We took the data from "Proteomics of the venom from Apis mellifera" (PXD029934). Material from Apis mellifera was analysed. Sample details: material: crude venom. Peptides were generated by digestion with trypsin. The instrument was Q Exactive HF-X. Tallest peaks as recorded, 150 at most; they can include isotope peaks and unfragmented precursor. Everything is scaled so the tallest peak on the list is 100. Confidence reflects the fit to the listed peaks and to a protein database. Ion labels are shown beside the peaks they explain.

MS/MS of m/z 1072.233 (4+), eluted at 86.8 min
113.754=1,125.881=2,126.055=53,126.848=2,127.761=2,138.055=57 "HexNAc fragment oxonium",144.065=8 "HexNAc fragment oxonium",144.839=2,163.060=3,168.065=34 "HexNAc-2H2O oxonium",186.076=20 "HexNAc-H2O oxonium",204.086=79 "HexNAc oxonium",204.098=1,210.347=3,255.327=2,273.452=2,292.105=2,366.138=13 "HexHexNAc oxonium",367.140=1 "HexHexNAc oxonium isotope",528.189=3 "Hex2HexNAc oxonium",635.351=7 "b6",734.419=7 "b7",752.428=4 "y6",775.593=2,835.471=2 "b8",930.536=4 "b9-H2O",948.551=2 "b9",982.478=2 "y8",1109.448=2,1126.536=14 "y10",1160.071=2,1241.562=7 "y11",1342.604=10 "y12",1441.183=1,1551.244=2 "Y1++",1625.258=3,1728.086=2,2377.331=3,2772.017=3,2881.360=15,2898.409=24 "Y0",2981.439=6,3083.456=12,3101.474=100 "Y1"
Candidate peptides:
* IIDGHVVTINETTYTDGSDDYSTLIR carrying about 1388 Da of N-glycan of unsettled composition - 0.90
Precursor neutral mass: 4284.903 Da